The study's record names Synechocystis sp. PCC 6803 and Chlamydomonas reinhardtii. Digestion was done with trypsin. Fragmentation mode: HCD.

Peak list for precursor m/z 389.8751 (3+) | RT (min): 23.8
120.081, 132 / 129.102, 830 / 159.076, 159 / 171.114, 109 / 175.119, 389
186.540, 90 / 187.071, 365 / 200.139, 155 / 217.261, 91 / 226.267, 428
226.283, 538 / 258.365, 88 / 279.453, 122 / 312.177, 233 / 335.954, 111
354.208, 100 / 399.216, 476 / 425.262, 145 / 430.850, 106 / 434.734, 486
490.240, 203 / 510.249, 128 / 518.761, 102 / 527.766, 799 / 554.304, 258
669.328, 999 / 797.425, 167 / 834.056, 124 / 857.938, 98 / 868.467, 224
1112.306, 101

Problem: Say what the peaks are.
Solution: 175.119 is y(1) +R, 312.177 is y(2) +H, 425.262 is y(3) +L, 554.304 is y(4) +E, 669.328 is y(5) +D, 797.425 is y(6) +K, 399.216 is y(6)++, 868.467 is y(7) +A, 434.734 is y(7)++, 527.766 is y(9)++ +GE, 171.114 is b(2) +IG, 518.761 is y(9)-H2O++, 159.076 is int GE-CO, 187.071 is int GE, 200.139 is int AK

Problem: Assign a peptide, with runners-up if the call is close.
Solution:
- IGEAKDELHR	99%

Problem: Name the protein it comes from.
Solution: ADP-ribosylation factor (CHLRE_02g142687v5, A8IL29, Chlamydomonas reinhardtii), residues 100 to 109.

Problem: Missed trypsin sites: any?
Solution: Cleavage did not occur after K5; the total is 1.

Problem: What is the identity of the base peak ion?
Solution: The peak at m/z 669.328 is y(5): the last 5 residues (DELHR), charge 1+.